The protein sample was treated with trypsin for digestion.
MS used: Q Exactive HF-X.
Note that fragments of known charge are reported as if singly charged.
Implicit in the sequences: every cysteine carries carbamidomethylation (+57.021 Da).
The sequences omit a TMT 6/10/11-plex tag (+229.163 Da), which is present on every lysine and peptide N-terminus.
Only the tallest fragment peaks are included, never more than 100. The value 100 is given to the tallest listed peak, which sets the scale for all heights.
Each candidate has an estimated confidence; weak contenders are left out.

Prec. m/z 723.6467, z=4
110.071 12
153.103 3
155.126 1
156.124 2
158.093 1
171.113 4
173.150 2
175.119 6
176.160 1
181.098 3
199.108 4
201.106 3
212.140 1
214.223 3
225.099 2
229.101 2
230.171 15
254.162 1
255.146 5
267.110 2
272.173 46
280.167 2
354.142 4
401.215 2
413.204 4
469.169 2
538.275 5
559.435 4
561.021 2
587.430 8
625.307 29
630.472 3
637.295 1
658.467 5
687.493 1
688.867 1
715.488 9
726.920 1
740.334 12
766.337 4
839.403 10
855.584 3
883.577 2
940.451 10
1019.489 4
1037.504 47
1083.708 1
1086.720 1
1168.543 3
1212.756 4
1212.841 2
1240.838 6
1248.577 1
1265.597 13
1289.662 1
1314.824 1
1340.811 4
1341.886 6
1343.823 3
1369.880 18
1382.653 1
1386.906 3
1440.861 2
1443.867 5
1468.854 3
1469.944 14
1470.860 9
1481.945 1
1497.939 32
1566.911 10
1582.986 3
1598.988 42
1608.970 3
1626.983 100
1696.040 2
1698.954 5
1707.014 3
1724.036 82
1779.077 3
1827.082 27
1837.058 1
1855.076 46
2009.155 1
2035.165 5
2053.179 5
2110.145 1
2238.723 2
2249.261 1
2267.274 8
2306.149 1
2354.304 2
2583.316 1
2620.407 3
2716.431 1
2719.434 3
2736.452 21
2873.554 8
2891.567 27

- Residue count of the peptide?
  The peptide has 20 residues.

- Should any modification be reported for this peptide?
  No modification to report.

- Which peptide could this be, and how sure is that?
  KAGPAKEQEPMPTVDSHEPR - 0.99

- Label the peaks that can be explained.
  * 110.07 = H immonium
* 158.09 = y1-NH3
* 171.11 = int PT-CO
* 175.12 = y1
* 181.10 = int PT-H2O
* 199.11 = int PT
* 201.11 = int PM-CO
* 225.10 = int SH
* 229.10 = int PM
* 230.17 = whole tag
* 254.16 = y2-H2O
* 255.15 = y2-NH3
* 267.11 = int HE
* 272.17 = y2
* 354.14 = int SHE
* 401.22 = y3
* 413.20 = int PTVD
* 469.17 = int DSHE
* 538.28 = y4
* 559.44 = a1
* 587.43 = b1
* 625.31 = y5
* 630.47 = a2
* 637.30 = int PTVDSH
* 658.47 = b2
* 687.49 = a3
* 715.49 = b3
* 740.33 = y6
* 839.40 = y7
* 855.58 = a5
* 883.58 = b5
* 940.45 = y8
* 1019.49 = y9-H2O
* 1037.50 = y9
* 1168.54 = y10
* 1212.84 = a6
* 1240.84 = b6
* 1248.58 = y11-NH3
* 1265.60 = y11
* 1341.89 = a7
* 1369.88 = b7
* 1469.94 = a8
* 1497.94 = b8
* 1598.99 = a9
* 1608.97 = b9-H2O
* 1626.98 = b9
* 1696.04 = a10
* 1707.01 = b10-NH3
* 1724.04 = b10
* 1827.08 = a11
* 1837.06 = b11-H2O
* 1855.08 = b11
* 2035.17 = b13-H2O
* 2053.18 = b13
* 2249.26 = b15-H2O
* 2267.27 = b15
* 2354.30 = b16
* 2620.41 = b18
* 2891.57 = p